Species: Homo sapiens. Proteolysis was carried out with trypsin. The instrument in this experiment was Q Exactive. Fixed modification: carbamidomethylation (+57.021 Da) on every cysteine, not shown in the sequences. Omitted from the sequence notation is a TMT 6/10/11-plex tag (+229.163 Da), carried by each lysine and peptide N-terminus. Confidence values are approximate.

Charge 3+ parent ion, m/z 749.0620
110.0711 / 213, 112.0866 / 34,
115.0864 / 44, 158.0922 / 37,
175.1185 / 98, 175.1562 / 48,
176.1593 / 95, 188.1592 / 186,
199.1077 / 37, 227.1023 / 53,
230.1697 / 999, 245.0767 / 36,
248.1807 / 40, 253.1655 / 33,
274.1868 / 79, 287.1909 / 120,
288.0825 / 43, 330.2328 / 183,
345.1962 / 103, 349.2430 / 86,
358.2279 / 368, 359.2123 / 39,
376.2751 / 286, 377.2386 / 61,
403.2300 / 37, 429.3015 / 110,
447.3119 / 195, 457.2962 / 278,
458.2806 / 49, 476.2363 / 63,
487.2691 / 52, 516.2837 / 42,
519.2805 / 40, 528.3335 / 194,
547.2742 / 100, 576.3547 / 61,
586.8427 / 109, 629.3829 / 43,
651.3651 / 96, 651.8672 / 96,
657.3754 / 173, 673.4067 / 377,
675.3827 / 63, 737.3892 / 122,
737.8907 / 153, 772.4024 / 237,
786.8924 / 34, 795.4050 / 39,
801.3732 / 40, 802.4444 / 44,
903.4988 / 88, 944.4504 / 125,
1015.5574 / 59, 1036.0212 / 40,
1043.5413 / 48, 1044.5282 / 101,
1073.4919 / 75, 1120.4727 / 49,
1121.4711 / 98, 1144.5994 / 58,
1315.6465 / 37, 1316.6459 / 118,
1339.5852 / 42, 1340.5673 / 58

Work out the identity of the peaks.
112.0866 immonium R-17, 199.1077 int. EP-28, 227.1023 int. EP, 230.1697 tag ion, 245.0767 int. ED, 287.1909 b1, 288.0825 int. DGD, 330.2328 a2, 358.2279 b2, 376.2751 y1, 429.3015 a3, 447.3119 y2, 457.2962 b3, 528.3335 b4, 576.3547 y3, 586.8427 y8^2, 629.3829 a5, 651.3651 y9^2, 651.8672 y9^2 iso1, 657.3754 b5, 673.4067 y4, 737.3892 y11^2, 737.8907 y11^2 iso1, 772.4024 b6, 786.8924 b13^2, 802.4444 y5, 903.4988 y6, 944.4504 b8, 1073.4919 b9

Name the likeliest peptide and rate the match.
#1 GAVAEDGDELRTEPEAK (prob. 0.99)